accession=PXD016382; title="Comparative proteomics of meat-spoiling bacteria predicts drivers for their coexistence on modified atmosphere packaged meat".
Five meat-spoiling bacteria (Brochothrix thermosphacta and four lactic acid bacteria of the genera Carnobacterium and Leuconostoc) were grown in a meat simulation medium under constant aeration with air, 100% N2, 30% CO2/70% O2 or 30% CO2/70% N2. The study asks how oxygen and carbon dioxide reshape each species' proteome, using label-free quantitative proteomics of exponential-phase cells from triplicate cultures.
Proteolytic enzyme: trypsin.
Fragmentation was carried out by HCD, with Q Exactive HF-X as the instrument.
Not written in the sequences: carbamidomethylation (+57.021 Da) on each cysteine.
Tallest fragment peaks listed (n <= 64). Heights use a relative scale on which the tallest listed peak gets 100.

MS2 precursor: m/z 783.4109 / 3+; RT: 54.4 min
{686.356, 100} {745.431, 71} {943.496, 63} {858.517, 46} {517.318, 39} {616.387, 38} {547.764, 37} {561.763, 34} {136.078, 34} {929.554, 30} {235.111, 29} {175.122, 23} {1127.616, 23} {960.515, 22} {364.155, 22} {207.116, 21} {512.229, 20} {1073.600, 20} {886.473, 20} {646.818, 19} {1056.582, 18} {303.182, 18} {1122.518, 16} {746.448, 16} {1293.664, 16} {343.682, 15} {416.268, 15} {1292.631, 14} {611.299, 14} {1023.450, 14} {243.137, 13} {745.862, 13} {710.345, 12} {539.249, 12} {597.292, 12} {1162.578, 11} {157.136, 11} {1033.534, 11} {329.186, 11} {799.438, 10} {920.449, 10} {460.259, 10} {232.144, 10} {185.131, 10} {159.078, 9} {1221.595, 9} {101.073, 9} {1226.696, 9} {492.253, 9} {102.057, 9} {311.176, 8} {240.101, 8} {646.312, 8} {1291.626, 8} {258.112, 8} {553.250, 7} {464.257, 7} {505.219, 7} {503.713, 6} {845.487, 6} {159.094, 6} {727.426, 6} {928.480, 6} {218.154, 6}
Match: INSHYFM(+15.99)NVVAIGSIPEAVDR
Match confidence: very strong, 98%
Modified residues: oxidation on M7; Calculated monoisotopic mass: 2347.1631 Da; Error: +20.3 ppm; Intensity explained: 45%; Residues whose order the peaks leave open: I1-N8, P16-E17, A18-D20
Annotated peaks: 102.06 = Imm-E, 136.08 = Imm-Y, 157.14 = internal AI-CO, 175.12 = y1, 185.13 = internal AI, 329.19 = internal AIGS, 343.68 = y6(2+), 460.26 = y4, 503.71 = b8-NH3(2+), 512.23 = b8(2+), 553.25 = b9-NH3(2+), 561.76 = b9(2+), 597.29 = b5-H2O, 611.30 = b10(2+), 646.82 = b11(2+), 686.36 = y6, 799.44 = y7, 886.47 = y8, 943.50 = y9, 1023.45 = b8, 1056.58 = y10, 1122.52 = b9, 1127.62 = y11, 1221.60 = b10, 1226.70 = y12, 1292.63 = b11
Likely co-fragmented peptide: YAEIDKEALEEQAIEVTIAGR, charge 3, m/z 783.40; its peaks: 232.14 = y2, 235.11 = b2, 303.18 = y3, 364.16 = b3, 416.27 = y4, 517.32 = y5, 616.39 = y6, 745.43 = y7, 858.52 = y8, 920.45 = b8, 929.55 = y9, 1033.53 = b9, 1162.58 = b10, 1291.63 = b11